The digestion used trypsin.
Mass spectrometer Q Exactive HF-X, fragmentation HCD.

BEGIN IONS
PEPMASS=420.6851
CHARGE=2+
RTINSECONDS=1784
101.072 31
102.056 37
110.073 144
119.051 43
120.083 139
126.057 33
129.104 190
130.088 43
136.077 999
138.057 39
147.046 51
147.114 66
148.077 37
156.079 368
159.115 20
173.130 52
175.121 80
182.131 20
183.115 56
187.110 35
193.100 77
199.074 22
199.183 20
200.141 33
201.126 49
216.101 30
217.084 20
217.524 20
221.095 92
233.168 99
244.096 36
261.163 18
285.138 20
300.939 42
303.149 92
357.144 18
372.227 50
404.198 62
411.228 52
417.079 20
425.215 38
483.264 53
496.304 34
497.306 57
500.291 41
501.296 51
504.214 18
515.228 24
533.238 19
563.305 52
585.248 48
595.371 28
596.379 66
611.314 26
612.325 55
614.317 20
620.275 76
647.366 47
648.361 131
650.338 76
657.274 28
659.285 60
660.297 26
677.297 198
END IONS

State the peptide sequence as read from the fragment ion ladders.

The precursor has m/z 420.6851 and charge 2+, which gives a neutral mass of 839.356 Da.

Here is the y series, read from the C-terminus and starting from water plus a proton (19.018):
y1 156.079: +137.061 = H
y2 303.149: +147.070 = F
y3 404.198: +101.049 = T
y4 533.238: +129.040 = E
y5 620.275: +87.037 = S
y6 677.297: +57.022 = G
Remaining mass between the last y ion and MH+: 163.07 = Y

Record: peptide YGSETFH, matched; mass 839.345 Da, calculated.

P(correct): 99%
Peak labels:
102.06,imm E
110.07,imm H
120.08,imm F
136.08,imm Y
156.08,y1
193.10,a2
199.07,int. SE-H2O
217.08,int. SE
221.10,b2
285.14,y2-H2O
303.15,y2
404.20,y3
515.23,y4-H2O
533.24,y4
620.28,y5
659.29,y6-H2O
677.30,y6